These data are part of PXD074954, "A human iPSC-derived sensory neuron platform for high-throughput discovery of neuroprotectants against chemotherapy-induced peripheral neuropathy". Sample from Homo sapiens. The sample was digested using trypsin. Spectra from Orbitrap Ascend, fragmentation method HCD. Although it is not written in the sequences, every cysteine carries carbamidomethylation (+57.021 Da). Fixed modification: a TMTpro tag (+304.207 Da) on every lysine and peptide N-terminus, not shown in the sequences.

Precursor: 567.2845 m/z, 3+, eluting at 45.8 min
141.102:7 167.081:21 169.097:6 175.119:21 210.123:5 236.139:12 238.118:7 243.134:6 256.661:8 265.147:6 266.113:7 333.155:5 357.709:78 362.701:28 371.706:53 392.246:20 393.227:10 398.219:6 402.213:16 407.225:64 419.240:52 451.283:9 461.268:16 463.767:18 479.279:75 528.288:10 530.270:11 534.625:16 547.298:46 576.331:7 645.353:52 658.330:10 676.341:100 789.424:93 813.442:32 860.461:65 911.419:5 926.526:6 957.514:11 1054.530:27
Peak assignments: 141.10 (int. PA-28), 169.10 (int. PA), 175.12 (y1), 210.12 (y3^2), 243.13 (int. LE), 392.25 (b1), 402.21 (y3-17), 419.24 (y3), 451.28 (a2), 461.27 (b2-18), 479.28 (b2), 530.27 (y4-17), 534.63 (precursor-98^3), 547.30 (y4), 576.33 (b3), 645.35 (b4-98), 658.33 (y5-18), 676.34 (y5), 789.42 (y6), 813.44 (b6-98), 860.46 (y7), 911.42 (b6), 926.53 (b7-98), 957.51 (y8)
Top candidate: SSPS[Phospho]PALEQPFR (near certain, 99%)
Modified residues: phosphorylation on S4
Molecular formula: C66[13C]7H116N17[15N]2O25P
Monoisotopic mass: 1698.8303 Da
Backbone bonds with an ion: 10 of 11
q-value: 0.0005
Protein: Synergin gamma (SYNRG, Q9UMZ2)
Location: 1084-1095
Organism: Homo sapiens
Order not shown by the fragments: P10-F11